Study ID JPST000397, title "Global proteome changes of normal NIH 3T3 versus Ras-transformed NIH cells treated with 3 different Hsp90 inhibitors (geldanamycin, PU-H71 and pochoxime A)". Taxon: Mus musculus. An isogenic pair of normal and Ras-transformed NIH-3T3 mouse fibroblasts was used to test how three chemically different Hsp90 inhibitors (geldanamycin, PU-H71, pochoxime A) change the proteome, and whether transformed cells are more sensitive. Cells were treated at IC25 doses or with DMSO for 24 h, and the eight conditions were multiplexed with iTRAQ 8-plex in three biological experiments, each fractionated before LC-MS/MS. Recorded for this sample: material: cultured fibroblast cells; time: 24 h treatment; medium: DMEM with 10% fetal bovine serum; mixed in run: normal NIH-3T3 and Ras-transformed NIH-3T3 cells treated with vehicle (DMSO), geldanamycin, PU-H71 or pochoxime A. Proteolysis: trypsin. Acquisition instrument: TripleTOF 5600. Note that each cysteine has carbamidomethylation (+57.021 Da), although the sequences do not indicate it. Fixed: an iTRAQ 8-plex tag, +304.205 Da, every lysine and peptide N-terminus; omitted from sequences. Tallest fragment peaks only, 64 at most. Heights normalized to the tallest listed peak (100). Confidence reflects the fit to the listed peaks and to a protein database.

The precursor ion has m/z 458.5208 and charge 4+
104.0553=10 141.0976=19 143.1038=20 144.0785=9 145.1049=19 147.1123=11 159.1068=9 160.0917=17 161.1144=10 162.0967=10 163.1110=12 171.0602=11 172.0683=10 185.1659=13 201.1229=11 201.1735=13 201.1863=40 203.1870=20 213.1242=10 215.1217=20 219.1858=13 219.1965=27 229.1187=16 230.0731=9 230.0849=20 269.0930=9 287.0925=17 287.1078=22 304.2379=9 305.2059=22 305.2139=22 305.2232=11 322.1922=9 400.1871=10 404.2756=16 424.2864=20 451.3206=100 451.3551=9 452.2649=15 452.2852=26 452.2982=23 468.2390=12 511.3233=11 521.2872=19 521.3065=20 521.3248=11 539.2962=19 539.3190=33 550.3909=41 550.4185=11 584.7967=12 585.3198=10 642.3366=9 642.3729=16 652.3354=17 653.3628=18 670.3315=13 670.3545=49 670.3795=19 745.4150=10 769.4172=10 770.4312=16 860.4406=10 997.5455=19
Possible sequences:
1. FSMVIDNGIVK: 99%
Mods: only the fixed ones
Formula: C69[13C]14H139N19[15N]2O22S
Theoretical neutral mass: 1830.0535 Da
Error: +0.3 ppm
Backbone bonds with an ion: 7 of 10
From protein: Peroxiredoxin-5, mitochondrial (Prdx5, P99029)
Ions assigned: 451.3206 is y1 | 670.3545 is b3 | 550.3909 is y2 | 539.3190 is b2 | 452.2852 is b1 | 305.2139 is intact tag | 521.3065 is b2-H2O | 424.2864 is a1 | 997.5455 is b6 | 652.3354 is b3-H2O | 642.3729 is a3 | 511.3233 is a2 | 400.1871 is int. IDNG | 104.0553 is immonium M | 769.4172 is b4